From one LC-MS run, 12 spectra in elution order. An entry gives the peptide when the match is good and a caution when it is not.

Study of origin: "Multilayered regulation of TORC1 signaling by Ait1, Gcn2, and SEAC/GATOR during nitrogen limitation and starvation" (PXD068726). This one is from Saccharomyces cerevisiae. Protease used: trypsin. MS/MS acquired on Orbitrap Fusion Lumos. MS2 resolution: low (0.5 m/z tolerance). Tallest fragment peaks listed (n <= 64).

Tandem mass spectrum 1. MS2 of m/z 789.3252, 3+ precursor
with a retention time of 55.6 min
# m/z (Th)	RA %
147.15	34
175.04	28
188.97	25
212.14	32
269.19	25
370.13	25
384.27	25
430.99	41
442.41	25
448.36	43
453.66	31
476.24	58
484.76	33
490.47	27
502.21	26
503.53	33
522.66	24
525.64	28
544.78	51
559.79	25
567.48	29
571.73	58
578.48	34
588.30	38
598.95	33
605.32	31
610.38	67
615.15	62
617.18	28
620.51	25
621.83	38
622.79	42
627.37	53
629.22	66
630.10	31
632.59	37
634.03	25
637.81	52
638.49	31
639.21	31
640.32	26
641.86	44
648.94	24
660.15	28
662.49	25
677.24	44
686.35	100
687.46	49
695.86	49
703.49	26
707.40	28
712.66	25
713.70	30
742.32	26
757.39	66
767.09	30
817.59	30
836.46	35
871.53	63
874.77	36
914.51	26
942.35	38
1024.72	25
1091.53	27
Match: S[Phospho]EEGSRNSSVGS[Phospho]SANAGPTQQR
Confidence in the match: 0.25
Lower-ranked matches: S[Phospho]EEGSRNSSVGSS[Phospho]ANAGPTQQR (0.20); S[Phospho]EEGSRNS[Phospho]SVGSSANAGPTQQR (0.20); S[Phospho]EEGSRNSS[Phospho]VGSSANAGPTQQR (0.15); other (0.20)
Interpreted peaks, taking the likeliest candidate: y1+ (175.04), y3+ (430.99), y11++ (598.95), b12-H3PO4++ (620.51), y12++ (627.37), y5+ (629.22), y5+ 13C (630.10), b12-H2O++ (660.15), y13++ (677.24), y6+ (686.35), y6+ 13C (687.46), b13++ (712.66), b7-H3PO4+ (742.32), y7+ (757.39), y8+ (871.53), y9+ or y18++ (942.35)

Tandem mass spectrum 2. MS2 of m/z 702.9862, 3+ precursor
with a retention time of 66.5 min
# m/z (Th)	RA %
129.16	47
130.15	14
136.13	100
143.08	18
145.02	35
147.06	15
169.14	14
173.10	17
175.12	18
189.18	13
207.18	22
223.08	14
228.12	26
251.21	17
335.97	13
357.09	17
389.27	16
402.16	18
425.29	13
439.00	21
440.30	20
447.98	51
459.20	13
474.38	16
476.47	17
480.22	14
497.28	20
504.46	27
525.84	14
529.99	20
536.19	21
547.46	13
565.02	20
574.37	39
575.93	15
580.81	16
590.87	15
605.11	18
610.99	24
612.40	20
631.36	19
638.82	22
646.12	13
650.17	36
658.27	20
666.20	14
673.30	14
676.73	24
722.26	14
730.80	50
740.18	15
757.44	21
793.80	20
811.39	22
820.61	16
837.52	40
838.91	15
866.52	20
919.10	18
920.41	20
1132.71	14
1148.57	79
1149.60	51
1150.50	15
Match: TAYSGS[Phospho]PSKPGNNNSYLNR
Confidence in the match: 0.80
Lower-ranked matches: TAYSGSPS[Phospho]KPGNNNSYLNR (0.10)
Interpreted peaks, taking the likeliest candidate: imm Y (136.13), a2+ (145.02), b2+ (173.10), y1+ (175.12), b3+ (335.97), y3+ (402.16), b5+ or b9++ (480.22), y11++ (638.82), y13++ (730.80), y16-H3PO4++ (837.52), y17-H3PO4++ (919.10), y10+ (1148.57), y10+ 13C (1149.60)

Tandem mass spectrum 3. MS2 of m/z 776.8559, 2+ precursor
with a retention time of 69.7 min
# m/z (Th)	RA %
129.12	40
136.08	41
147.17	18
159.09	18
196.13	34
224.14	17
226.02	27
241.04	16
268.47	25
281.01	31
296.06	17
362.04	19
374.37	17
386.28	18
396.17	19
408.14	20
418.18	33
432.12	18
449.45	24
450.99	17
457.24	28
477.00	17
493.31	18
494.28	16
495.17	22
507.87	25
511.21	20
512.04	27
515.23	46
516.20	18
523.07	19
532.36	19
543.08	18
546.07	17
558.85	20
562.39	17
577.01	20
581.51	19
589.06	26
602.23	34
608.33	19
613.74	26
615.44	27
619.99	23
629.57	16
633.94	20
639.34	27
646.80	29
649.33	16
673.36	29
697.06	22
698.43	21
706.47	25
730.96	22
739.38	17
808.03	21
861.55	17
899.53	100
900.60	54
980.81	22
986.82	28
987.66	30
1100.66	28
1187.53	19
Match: TS[Phospho]PSNSPEASPSLAK
Confidence in the match: 0.80
Lower-ranked matches: T[Phospho]SPSNSPEASPSLAK (0.15)
Interpreted peaks, taking the likeliest candidate: y1-H2O+ (129.12), y1+ (147.17), a2+ (241.04), y4+ (418.18), y5+ (515.23), y5+ 13C (516.20), y6+ (602.23), y7+ (673.36), y9+ (899.53), y9+ 13C (900.60), y11+ (1100.66), y12+ (1187.53)

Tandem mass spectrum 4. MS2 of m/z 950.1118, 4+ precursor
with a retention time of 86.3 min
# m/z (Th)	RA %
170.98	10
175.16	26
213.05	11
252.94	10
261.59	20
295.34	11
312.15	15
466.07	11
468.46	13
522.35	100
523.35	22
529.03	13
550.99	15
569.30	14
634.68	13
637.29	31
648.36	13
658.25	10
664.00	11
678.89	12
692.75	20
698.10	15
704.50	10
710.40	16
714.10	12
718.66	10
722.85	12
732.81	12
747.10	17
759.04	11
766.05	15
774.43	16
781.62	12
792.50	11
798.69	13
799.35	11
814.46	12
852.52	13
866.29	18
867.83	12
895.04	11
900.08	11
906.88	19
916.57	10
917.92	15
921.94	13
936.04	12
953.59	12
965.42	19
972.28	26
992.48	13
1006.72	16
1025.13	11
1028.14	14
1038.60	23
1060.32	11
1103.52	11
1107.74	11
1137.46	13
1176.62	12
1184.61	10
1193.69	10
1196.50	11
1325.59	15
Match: S[Phospho]GSTTDDDKGS[Phospho]DKEDVMGDGSNDDDEDNVDPLHR
Confidence in the match: 0.10
Lower-ranked matches: SGS[Phospho]TTDDDKGS[Phospho]DKEDVMGDGSNDDDEDNVDPLHR (0.10); SGSTT[Phospho]DDDKGS[Phospho]DKEDVMGDGSNDDDEDNVDPLHR (0.10); S[Phospho]GS[Phospho]TTDDDKGSDKEDVMGDGSNDDDEDNVDPLHR (0.10); other (0.60)
Interpreted peaks, taking the likeliest candidate: y1+ (175.16), y2+ (312.15), y4+ (522.35), y4+ 13C (523.35), y5+ (637.29), b13-H3PO4++ (678.89), b14++ (792.50), y16++ (906.88), y8+ (965.42)

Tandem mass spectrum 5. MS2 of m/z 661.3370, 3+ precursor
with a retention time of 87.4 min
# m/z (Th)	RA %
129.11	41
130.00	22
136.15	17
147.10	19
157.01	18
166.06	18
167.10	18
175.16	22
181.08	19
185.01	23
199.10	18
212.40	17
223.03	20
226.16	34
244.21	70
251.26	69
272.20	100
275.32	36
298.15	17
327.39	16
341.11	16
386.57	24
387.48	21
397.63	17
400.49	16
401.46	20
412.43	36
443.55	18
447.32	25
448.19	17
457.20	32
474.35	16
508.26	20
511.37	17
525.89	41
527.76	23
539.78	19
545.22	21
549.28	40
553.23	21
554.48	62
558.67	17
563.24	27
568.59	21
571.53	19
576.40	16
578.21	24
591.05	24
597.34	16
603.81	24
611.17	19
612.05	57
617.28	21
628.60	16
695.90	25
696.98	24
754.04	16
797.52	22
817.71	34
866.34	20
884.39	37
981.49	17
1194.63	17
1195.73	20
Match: IHKPTISGS[Phospho]PSTFGTFPK
Confidence in the match: 0.70
Lower-ranked matches: IHKPT[Phospho]ISGSPSTFGTFPK (0.15); IHKPTIS[Phospho]GSPSTFGTFPK (0.10)
Interpreted peaks, taking the likeliest candidate: y1-H2O+ (129.11), y1+ (147.10), a2+ (223.03), y2-H2O+ (226.16), y2+ (244.21), b2+ (251.26), y5++ (275.32), y10-H3PO4++ (525.89), y5+ (549.28), y11-H3PO4++ (554.48), y16+++ (578.21), y14++ (754.04), y7+ (797.52), y16-H3PO4++ (817.71), y16++ or y8-H2O+ (866.34), y8+ (884.39), y9+ (981.49), y12-H3PO4+ (1194.63)

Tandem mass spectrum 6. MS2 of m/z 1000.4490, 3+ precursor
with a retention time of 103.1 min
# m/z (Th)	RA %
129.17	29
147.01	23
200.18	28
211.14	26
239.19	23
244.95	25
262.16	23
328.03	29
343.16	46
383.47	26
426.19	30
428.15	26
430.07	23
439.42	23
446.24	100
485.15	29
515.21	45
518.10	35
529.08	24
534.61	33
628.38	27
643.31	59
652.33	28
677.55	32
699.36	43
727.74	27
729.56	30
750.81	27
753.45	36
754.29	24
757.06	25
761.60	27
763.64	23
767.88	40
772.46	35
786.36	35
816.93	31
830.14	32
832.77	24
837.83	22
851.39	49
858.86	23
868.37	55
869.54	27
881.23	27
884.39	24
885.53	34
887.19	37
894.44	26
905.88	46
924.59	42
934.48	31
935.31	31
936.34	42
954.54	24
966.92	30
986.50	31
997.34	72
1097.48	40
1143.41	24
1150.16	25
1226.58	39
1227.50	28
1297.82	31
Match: RADQGPQDEVEATQM[Oxidation]NDLTSAIS[Phospho]PSSR
Confidence in the match: 0.85
Lower-ranked matches: other (0.15)
Interpreted peaks: a1+ (129.17), a2+ (200.18), b2-NH3+ (211.14), y2+ (262.16), b3+ (343.16), y4-H2O+ (428.15), y4+ (446.24), y5-H3PO4+ (515.21), y6-H3PO4+ (628.38), b13++ or y7-H3PO4+ (699.36), b7+ (753.45), b14++ (763.64), y8-H3PO4+ (786.36), b8-NH3+ (851.39), b8+ (868.37), b8+ 13C (869.54), y8+ (884.39), b9+ (997.34)

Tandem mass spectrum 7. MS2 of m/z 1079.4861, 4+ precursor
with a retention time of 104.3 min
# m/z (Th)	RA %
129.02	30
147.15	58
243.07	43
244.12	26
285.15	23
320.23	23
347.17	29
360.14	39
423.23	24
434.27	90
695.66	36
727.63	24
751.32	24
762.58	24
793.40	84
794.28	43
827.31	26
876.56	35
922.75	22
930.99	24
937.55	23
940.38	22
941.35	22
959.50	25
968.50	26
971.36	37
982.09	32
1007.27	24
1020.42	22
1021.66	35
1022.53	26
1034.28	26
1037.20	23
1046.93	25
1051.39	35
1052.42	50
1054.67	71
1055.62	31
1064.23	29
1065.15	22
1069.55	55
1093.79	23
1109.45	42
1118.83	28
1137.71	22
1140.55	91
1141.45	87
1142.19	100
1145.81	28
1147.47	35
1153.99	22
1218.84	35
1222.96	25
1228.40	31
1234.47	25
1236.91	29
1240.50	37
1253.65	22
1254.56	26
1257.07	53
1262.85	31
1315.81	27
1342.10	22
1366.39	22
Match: STNQSNENDQSSLSQHNEKPGS[Phospho]AQFEHIAEFPFDSTVK
Confidence in the match: 0.35
Lower-ranked matches: ST[Phospho]NQSNENDQSSLSQHNEKPGSAQFEHIAEFPFDSTVK (0.10); STNQS[Phospho]NENDQSSLSQHNEKPGSAQFEHIAEFPFDSTVK (0.10); S[Phospho]TNQSNENDQSSLSQHNEKPGSAQFEHIAEFPFDSTVK (0.10); other (0.35)
Interpreted peaks, taking the likeliest candidate: y1-H2O+ (129.02), y1+ (147.15), b3-H2O+ (285.15), y3+ (347.17), y4+ (434.27), y7+ (793.40), y7+ 13C (794.28), y8+ (940.38), b27+++ (1021.66), prec-H3PO4++++ (1054.67), y9+ (1069.55), y29+++ (1109.45), y10+ (1140.55), b21++ (1142.19), y11+ (1253.65)

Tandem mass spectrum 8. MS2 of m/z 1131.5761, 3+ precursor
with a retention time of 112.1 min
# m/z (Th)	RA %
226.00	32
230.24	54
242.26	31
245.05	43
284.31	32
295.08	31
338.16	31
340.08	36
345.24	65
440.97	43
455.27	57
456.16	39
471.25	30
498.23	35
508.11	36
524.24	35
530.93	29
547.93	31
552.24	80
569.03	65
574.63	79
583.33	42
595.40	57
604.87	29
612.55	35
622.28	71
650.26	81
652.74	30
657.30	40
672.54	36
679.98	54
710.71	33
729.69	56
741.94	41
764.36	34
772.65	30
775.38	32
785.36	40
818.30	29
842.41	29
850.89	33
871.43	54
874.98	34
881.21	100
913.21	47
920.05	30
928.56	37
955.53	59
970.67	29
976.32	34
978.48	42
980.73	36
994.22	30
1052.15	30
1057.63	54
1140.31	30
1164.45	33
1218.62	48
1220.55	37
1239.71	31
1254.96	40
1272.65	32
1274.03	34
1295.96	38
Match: RNS[Phospho]IVPASANGAASAAASATTTATNTLQIQQPTK
Confidence in the match: 0.85
Lower-ranked matches: other (0.15)
Interpreted peaks: y3+ (345.24), b5+ (650.26), b7+ (818.30), y7+ (842.41), y8+ (955.53), b9+ (976.32), b12+ (1218.62)

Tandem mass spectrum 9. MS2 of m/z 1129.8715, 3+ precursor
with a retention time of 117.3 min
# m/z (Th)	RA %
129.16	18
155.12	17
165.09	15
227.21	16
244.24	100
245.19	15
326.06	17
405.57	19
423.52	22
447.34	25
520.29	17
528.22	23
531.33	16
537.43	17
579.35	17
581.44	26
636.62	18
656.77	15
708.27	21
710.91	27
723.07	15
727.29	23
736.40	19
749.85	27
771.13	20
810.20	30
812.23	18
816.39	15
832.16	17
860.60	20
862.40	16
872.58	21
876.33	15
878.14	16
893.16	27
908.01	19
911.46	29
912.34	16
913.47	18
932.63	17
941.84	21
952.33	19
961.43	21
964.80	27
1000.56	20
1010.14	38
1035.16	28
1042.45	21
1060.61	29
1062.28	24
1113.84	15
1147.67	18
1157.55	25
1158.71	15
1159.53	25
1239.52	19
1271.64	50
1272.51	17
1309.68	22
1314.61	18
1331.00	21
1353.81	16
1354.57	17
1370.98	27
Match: HSDNTTATTINDVPPPIDVGEAT[Phospho]TPTMTSVPK
Confidence in the match: 0.50
Lower-ranked matches: HSDNTTATTINDVPPPIDVGEATT[Phospho]PTMTSVPK (0.35); other (0.15)
Interpreted peaks, taking the likeliest candidate: y1-H2O+ (129.16), y2+ (244.24), y5+ (531.33), b12++ (636.62), b7+ (727.29), y14++ (749.85), y8+ (860.60), b9-H2O+ (911.46), b9-H2O+ 13C (912.34), y9+ or y18++ (961.43), b10+ (1042.45), b12+ (1271.64), b12+ 13C (1272.51), b26-H3PO4++ (1314.61)

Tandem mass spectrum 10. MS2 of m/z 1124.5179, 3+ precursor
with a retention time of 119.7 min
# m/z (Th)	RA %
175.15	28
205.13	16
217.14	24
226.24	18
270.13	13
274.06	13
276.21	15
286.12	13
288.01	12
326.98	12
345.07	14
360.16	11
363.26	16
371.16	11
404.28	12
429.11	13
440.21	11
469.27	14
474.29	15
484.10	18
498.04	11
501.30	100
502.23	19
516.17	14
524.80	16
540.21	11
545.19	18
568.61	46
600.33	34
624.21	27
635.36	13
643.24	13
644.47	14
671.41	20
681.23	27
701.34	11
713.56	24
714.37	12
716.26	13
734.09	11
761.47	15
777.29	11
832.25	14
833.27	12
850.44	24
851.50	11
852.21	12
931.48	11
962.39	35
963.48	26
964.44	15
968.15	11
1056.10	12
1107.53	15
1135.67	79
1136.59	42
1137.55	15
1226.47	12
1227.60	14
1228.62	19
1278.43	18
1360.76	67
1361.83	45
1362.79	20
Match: FGASEASS[Phospho]PYGQSMLDMTAPQPTSHIVPTQR
Confidence in the match: 0.60
Lower-ranked matches: FGASEASSPYGQS[Phospho]MLDMTAPQPTSHIVPTQR (0.10); FGASEAS[Phospho]SPYGQSMLDMTAPQPTSHIVPTQR (0.10); FGASEASSPYGQSMLDMT[Phospho]APQPTSHIVPTQR (0.05)
Interpreted peaks, taking the likeliest candidate: y1+ (175.15), b2+ (205.13), b3+ (276.21), b4+ (363.26), y3+ (404.28), y8++ (469.27), b5-H2O+ (474.29), y4+ (501.30), y4+ 13C (502.23), b6-H2O+ (545.19), y10++ (568.61), y5+ (600.33), y6+ (713.56), y6+ 13C (714.37), y7+ (850.44), y7+ 13C (851.50), y10+ (1135.67), y10+ 13C (1136.59), y23++ (1278.43), y12+ (1360.76)

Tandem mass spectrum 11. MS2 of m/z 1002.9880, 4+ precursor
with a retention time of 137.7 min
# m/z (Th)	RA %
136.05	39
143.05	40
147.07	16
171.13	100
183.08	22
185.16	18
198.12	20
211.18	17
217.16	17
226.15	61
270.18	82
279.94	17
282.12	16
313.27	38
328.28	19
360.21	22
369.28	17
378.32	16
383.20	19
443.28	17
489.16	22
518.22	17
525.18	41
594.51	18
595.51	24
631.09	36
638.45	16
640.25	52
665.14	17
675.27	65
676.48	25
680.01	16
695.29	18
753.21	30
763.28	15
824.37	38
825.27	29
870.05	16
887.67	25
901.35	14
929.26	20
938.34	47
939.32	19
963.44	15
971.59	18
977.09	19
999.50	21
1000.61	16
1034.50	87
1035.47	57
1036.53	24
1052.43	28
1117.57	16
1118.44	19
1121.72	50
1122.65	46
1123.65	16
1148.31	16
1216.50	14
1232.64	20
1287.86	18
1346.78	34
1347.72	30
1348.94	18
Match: AVVIDDPPLRQT[Phospho]PEPFDEQSAYNPQSPIAIDFGSSK
Confidence in the match: 0.50
Lower-ranked matches: AVVIDDPPLRQTPEPFDEQS[Phospho]AYNPQSPIAIDFGSSK (0.20); AVVIDDPPLRQTPEPFDEQSAY[Phospho]NPQSPIAIDFGSSK (0.15); AVVIDDPPLRQTPEPFDEQSAYNPQS[Phospho]PIAIDFGSSK (0.05)
Interpreted peaks, taking the likeliest candidate: imm Y (136.05), a2+ (143.05), y1+ (147.07), b2+ (171.13), y2-NH3+ (217.16), b3+ (270.18), y4-H2O+ (360.21), b4+ (383.20), y5+ (525.18), y6+ (640.25), y7+ (753.21), y8+ (824.37), y10+ (1034.50), y10+ 13C (1035.47), y11+ (1121.72), y12-NH3+ (1232.64), y13+ (1346.78), y13+ 13C (1347.72)

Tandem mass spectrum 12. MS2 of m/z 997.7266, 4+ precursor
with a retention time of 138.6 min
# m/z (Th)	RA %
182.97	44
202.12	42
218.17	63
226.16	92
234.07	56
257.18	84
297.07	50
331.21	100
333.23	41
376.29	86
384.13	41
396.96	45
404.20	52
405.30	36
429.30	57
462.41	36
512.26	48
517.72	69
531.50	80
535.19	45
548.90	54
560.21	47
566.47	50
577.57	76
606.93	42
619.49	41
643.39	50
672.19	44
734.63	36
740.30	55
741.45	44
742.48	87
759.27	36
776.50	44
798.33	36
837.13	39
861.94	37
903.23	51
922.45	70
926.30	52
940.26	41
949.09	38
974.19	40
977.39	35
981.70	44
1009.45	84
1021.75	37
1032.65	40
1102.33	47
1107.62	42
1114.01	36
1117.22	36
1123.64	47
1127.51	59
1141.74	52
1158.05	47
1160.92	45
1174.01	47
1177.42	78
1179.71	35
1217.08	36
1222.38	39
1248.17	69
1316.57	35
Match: AANFIQNQSPQFNSPYDSNNSNTNLNSLS[Phospho]PQAILAK
Confidence in the match: 0.75
Lower-ranked matches: AANFIQNQSPQFNS[Phospho]PYDSNNSNTNLNSLSPQAILAK (0.05); other (0.20)
Interpreted peaks, taking the likeliest candidate: y2+ (218.17), b3+ (257.18), y3+ (331.21), b4+ (404.20), y6+ (643.39), y10+ (1107.62), y11-H3PO4+ or y21-H3PO4++ (1123.64)